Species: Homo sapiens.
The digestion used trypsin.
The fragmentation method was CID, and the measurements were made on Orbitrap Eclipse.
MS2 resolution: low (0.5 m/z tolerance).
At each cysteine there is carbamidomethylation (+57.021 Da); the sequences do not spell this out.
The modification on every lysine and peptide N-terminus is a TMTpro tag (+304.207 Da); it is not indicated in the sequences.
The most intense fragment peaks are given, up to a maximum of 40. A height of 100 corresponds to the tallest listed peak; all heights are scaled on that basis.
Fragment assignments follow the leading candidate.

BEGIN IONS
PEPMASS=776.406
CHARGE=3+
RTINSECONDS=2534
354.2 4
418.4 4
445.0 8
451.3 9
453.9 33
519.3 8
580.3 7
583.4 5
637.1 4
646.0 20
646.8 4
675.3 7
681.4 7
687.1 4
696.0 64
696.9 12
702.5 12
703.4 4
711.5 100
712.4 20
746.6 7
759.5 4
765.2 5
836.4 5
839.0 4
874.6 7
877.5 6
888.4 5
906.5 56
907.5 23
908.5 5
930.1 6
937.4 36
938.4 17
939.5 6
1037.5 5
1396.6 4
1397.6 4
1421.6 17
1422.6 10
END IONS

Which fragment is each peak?
y1 = 451.3, y2 = 580.3, y3 = 681.4, y5 = 906.5, y5++ = 453.9, y6 = 1037.5, y6++ = 519.3, y7++ = 583.4, y9++ = 696.0, y10++ = 746.6, y12++ = 839.0, b5 = 836.4, b6 = 937.4, b9++ = 646.0, b10 = 1421.6, b10++ = 711.5, b13++ = 874.6, b10-H2O++ = 702.5, b14-H2O++ = 930.1, y5 13C = 907.5, b6 13C = 938.4, b10 13C = 1422.6

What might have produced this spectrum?
CSVNATPQQMPQTEK
Match confidence: 99%
Alternatives: none in contention

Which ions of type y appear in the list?
y1, y2, y3, y5, y6, y7, y9, y10 and y12.

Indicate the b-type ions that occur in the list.
b5, b6, b9, b10 and b13.

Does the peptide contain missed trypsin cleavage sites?
No.

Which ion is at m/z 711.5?
It is b10++ at m/z 711.5: the first 10 residues (CSVNATPQQM), charge 2+.